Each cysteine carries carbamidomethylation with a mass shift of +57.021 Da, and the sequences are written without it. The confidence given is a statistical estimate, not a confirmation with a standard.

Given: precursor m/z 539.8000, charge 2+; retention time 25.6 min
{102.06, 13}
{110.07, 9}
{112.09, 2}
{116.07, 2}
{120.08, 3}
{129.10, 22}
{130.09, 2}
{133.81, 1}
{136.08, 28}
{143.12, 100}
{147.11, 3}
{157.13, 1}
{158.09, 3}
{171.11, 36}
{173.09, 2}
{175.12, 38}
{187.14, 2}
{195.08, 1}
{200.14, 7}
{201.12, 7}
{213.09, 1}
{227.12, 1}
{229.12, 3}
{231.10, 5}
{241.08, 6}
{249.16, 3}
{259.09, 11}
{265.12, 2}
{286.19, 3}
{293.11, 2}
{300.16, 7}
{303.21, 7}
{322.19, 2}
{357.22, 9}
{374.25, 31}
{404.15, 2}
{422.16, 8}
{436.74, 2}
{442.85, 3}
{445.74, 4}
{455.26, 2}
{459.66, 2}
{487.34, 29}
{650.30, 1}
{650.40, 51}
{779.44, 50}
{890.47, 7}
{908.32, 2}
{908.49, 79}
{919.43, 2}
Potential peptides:
  AVEEYIAKR (confidence 99%)
Formula: C48H79N13O15 | Theoretical neutral mass: 1077.5819 Da | Explained intensity: 87% | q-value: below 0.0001 | Protein match: Uncharacterized protein (TPHV1_510029, A0A0B7GZA2) | Location: 138-146 | Residues whose order the peaks leave open: A1-V2
Peak assignments: 102.06 immonium E, 112.09 immonium R-NH3, 136.08 immonium Y, 143.12 a2, 158.09 y1-NH3, 171.11 b2, 175.12 y1, 200.14 int. AK, 201.12 int. VE-CO, 229.12 int. VE, 231.10 int. EE-CO, 241.08 int. EE-H2O, 259.09 int. EE, 286.19 y2-NH3, 293.11 int. EY, 300.16 b3, 303.21 y2, 357.22 y3-NH3, 374.25 y3, 404.15 int. EEY-H2O, 422.16 int. EEY, 445.74 y7-H2O^2, 487.34 y4, 650.40 y5, 779.44 y6, 908.49 y7

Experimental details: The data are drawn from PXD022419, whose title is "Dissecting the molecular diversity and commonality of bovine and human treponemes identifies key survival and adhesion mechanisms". Sample conditions: material: cell pellet. Peptides were produced with trypsin as the protease. Instrument used: Q Exactive.